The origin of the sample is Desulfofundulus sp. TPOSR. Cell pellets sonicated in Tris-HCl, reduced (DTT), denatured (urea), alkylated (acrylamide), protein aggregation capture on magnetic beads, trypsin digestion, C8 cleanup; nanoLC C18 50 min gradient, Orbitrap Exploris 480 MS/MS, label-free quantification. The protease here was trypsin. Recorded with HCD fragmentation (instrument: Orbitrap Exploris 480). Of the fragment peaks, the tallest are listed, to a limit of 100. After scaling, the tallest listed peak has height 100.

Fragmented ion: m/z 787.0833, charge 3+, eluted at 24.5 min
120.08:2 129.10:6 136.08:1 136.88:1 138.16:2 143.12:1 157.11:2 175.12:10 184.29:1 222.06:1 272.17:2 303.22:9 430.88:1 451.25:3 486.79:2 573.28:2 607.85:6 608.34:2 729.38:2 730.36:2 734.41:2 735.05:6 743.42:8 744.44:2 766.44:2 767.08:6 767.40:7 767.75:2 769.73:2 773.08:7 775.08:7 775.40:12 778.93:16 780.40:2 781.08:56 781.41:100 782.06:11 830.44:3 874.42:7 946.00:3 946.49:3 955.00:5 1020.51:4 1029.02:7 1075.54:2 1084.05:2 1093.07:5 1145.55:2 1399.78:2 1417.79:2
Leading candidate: FFRPPNDRDLEALREAEKR, probability 90%
Modified residues: none | Molecular formula: C103H163N33O31 | Theoretical neutral mass: 2358.2193 Da | Precursor error: +3.7 ppm | Explained intensity: 68% | Source protein: Adenine-specific DNA methylase, contains a Zn-ribbon domain (SAMN02745219_00716, A0A1M6CPJ4) | Position in protein: 474-492 | Neutral mass: 2358.228 Da | Order not fixed by the main ion series: F1-R3, P4-D7, R8-D9, L10-E11, A12-E17
Marked peaks: 120.08: immonium F, 157.11: y1-H2O, 175.12: y1, 303.22: y2, 451.25: b3, 486.79: y8²⁺, 573.28: b9²⁺, 607.85: y10²⁺, 734.41: y12-H2O²⁺, 743.42: y12²⁺, 781.08: precursor-H2O³⁺, 781.41: precursor-NH3³⁺, 874.42: b7, 946.00: y16-H2O²⁺, 946.49: y16-NH3²⁺, 955.00: y16²⁺, 1020.51: b17-NH3²⁺, 1029.02: b17²⁺, 1084.05: b18-H2O²⁺, 1093.07: b18²⁺, 1145.55: b9